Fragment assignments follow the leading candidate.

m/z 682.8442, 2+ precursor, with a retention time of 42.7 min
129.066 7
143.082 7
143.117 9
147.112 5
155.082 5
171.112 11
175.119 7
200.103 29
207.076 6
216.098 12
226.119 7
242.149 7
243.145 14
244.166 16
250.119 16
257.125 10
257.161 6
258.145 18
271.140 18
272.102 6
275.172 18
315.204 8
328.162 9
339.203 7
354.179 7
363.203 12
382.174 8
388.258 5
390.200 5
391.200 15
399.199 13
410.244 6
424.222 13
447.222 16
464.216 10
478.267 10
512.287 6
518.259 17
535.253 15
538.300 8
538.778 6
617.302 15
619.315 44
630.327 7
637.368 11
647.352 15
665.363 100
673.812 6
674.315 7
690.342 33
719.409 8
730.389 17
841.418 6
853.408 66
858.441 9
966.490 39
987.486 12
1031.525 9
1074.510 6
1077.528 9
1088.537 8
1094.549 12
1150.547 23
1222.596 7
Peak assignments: 147.11 is y1 +K, 390.20 is y3 +NE, 447.22 is y4 +G, 518.26 is y5 +A, 619.32 is y6 +T, 690.34 is y7 +A, 853.41 is y8 +Y, 966.49 is y9 +I, 1094.55 is y10 +Q, 1222.60 is y12 +GA, 143.08 is b2 +AA, 200.10 is b3 +G, 271.14 is b4 +A, 399.20 is b5 +Q, 512.29 is b6 +I, 258.15 is y2-H2O, 1077.53 is y10-NH3, 538.78 is y10-H2O^2, 382.17 is b5-NH3, 243.15 is a4, 129.07 is int AG, 242.15 is int QI, 257.13 is int GAQ, 328.16 is int AGAQ
Putative peptide: AAGAQIYATAGNEK
Est. probability: 99%
Formula: C58H93N17O21 | Monoisotopic mass: 1363.6732 Da | Mass error: +0.5 ppm | Matched intensity: 45% | Source protein: Mycocerosic acid synthase-like polyketide synthase (pks5, O53901) | Protein positions: 1581-1594 | Protein's organism: Mycobacterium tuberculosis | Stretches of unproven order: N12-E13

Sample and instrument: The sample originates from Mycobacterium tuberculosis H37Rv. The protein sample was treated with trypsin for digestion. Spectra from Orbitrap Eclipse.